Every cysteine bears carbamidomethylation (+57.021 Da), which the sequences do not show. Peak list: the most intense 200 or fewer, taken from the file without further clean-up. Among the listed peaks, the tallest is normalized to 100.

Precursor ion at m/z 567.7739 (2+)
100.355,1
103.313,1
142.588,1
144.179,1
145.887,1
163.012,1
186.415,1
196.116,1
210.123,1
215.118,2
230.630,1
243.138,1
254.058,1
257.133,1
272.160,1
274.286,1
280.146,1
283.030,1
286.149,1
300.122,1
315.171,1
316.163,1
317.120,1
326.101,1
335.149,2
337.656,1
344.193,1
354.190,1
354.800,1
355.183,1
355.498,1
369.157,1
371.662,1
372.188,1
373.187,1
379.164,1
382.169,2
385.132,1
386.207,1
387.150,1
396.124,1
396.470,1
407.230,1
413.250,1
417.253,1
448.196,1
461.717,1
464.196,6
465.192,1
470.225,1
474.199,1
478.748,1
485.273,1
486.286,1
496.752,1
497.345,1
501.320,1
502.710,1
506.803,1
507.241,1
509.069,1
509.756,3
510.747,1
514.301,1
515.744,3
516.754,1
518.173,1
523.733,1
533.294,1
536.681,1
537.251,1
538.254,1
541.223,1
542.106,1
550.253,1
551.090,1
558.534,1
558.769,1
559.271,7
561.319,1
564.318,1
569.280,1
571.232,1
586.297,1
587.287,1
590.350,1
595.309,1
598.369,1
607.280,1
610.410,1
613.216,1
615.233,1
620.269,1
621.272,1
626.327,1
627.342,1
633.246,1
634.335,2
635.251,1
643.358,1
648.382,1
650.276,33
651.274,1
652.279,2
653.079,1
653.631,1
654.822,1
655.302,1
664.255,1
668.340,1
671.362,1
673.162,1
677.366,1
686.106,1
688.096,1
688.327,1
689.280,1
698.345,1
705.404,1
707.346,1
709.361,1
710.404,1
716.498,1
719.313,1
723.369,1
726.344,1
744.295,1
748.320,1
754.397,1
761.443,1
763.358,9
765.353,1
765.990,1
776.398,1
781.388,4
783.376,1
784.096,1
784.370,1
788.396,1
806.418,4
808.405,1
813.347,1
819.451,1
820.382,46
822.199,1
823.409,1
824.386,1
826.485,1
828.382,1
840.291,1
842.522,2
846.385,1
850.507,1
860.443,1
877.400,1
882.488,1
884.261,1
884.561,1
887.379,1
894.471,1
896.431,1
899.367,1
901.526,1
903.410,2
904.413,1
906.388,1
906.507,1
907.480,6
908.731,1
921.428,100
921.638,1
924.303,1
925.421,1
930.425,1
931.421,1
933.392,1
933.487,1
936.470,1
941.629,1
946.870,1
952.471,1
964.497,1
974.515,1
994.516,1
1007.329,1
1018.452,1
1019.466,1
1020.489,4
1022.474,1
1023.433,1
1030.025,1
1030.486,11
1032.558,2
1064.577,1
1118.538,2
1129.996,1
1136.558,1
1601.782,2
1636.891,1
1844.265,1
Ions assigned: {"272.16": "internal-TGI", "315.17": "b_3", "335.15": "y_2", "344.19": "a_4", "372.19": "b_4", "464.20": "y_3", "485.27": "b_5", "510.75": "y_8^2+", "558.77": "p-H2O^2+", "559.27": "p-NH3^2+", "633.25": "y_4-NH3", "643.36": "a_6", "650.28": "y_4", "651.27": "y_4 M+1", "671.36": "b_6", "763.36": "y_5", "783.38": "b_7-NH3", "820.38": "y_6", "903.41": "y_7-H2O", "904.41": "y_7-H2O M+1", "921.43": "y_7", "1020.49": "y_8"}
Candidate: NVTGIWECR
Match confidence: 99%
Lower-ranked matches: none
Molecular formula: C48H75N15O15S
Monoisotopic mass: 1133.5288 Da
Mass error: +3.9 ppm
Share of listed intensity explained: 63%
Bonds covered: 7 of 8
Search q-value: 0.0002
Protein's organism: Phytophthora nicotianae
Measured neutral mass: 1133.533 Da

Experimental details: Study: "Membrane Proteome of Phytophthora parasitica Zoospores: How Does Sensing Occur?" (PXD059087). Sampled organism(s): Phytophthora nicotianae. The sample was digested using trypsin. For these measurements the instrument was timsTOF Pro.